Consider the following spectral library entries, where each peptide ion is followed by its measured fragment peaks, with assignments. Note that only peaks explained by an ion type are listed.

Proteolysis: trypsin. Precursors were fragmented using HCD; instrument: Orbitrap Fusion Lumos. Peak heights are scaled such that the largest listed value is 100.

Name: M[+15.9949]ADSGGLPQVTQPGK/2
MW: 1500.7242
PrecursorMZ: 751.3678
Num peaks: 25
129.102 5 y1-H2O
191.084 21 a2
204.133 6 y2
219.079 26 b2
226.118 8 int. PQ
284.160 6 y3-NH3
301.186 67 y3
325.186 11 int. PQV
334.106 14 b3
411.236 7 y4-H2O
412.218 8 y4-NH3
421.139 8 b4
517.168 5 b6-H2O
530.292 18 y5
535.180 9 b6
554.292 18 int. PQVTQ
584.266 11 b7-CH4SO
620.268 6 a7
629.363 5 y6
648.264 15 b7
854.471 100 y8
1024.574 11 y10
1081.595 19 y11
1168.631 20 y12
1283.647 14 y13
Match confidence: high